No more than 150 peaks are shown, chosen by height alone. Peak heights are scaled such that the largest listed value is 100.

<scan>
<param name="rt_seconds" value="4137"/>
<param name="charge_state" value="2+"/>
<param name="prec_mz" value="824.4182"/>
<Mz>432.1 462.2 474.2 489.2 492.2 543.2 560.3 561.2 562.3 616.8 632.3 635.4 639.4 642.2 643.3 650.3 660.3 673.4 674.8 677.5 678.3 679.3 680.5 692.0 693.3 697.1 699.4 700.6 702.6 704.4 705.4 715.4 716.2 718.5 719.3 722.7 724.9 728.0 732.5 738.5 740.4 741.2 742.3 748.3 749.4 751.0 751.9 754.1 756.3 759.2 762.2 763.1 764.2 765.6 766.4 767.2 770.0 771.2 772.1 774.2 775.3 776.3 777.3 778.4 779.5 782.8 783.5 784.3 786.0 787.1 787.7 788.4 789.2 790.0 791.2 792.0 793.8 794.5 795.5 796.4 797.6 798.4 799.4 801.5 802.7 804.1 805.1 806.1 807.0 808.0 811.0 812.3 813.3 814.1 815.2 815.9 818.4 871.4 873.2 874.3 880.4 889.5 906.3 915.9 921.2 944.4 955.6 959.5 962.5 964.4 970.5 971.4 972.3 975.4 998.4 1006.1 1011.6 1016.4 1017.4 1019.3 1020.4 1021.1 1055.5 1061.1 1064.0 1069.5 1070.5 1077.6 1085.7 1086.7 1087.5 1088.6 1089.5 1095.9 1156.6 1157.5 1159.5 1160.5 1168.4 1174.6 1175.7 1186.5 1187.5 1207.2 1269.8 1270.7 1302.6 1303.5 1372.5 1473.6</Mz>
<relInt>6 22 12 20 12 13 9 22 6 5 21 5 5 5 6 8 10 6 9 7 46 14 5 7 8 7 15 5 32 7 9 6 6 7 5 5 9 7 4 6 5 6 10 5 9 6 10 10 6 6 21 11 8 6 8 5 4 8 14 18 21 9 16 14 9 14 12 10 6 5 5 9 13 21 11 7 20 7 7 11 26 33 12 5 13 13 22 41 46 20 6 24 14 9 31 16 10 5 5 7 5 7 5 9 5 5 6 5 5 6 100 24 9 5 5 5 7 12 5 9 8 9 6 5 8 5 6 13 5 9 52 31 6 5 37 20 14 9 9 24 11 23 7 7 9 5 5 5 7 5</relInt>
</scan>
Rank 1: SYQIWPVTLAGPC[Carbamidomethyl]R
Probability correct: 99%
PTMs: carbamidomethylation on C13
Precursor mass error: -1.2 ppm
Bond coverage: 10 of 13
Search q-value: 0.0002
Residues the ladder does not order: S1-Y2, V7-T8, P12-C13
Fragment assignments: y3 (432.1), b4-H2O (474.2), y4 (489.2), b4 (492.2), y5 (560.3), a5 (650.3), b5-H2O (660.3), y6 (673.4), b5 (678.3), b5 isotope (679.3), y12++ (699.4), y7-H2O (756.3), b6 (775.3), b6 isotope (776.3), parent-H2O++ (815.2), y9 (970.5), y9 isotope (971.4), b8 (975.4), b9-H2O (1070.5), y10 (1156.6), y10 isotope (1157.5), b10 (1159.5), b10 isotope (1160.5), y11 (1269.8), y11 isotope (1270.7), b13 (1473.6)

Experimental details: Protease for the digest: trypsin. The fragments were produced by CID. Fragment masses are of low resolution, good to about 0.5 m/z.